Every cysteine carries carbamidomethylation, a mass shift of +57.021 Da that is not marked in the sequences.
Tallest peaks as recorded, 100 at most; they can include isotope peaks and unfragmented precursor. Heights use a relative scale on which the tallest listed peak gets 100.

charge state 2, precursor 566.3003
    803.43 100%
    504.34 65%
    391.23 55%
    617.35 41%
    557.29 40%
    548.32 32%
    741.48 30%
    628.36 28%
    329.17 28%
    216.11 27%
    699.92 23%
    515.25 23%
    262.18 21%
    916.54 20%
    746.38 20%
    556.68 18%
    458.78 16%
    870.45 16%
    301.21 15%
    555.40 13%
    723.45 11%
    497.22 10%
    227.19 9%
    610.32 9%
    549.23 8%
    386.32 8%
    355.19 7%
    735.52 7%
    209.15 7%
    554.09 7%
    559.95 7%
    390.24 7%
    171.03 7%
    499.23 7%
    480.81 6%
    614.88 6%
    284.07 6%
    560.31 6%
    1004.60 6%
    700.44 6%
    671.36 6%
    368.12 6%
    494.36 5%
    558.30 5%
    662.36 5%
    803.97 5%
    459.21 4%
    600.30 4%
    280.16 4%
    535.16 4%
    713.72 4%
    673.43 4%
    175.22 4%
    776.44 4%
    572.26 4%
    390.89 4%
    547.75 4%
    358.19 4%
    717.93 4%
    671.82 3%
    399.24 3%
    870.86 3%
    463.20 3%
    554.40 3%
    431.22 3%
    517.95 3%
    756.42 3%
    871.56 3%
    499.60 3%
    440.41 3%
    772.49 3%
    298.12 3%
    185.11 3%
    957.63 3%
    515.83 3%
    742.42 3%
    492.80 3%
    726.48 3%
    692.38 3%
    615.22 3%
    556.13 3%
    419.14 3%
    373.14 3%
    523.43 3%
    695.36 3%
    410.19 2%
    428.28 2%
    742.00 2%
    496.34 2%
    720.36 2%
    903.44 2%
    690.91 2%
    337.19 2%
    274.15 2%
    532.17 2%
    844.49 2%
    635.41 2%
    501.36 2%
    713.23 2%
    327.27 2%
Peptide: SGALGEILESR (99%)
Chemical formula: C47H82N14O18 | Bonds covered: 8 of 10 | Protein: Carbohydrate kinase FGGY C-terminal domain-containing protein (AB1Y20_004797, A0AB34IXG6)
Fragment assignments: y1+ at 175.22, y2+ at 262.18, y3+ at 391.23, y4+ at 504.34, y5+ at 617.35, y6+ at 746.38, y7+ at 803.43, y8+ at 916.54, y8++ at 458.78, b3+ at 216.11, b4+ at 329.17, b5+ at 386.32, b6+ at 515.25, b7+ at 628.36, b8+ at 741.48, b9+ at 870.45, b6-H2O+ at 497.22, b7-H2O+ at 610.32, b8-H2O+ at 723.45, a4+ at 301.21, prec-H2O++ at 557.29

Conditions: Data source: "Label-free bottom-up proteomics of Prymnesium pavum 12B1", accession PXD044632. Species: Prymnesium parvum. The sample: strain: 12B1; material: lyophilized cell pellet; extract: tryptic peptides (urea/SDS lysate). Proteolytic enzyme: trypsin. Instrument = Orbitrap Fusion; fragmentation = CID. Low-resolution MS/MS; allow 0.5 m/z on fragment masses.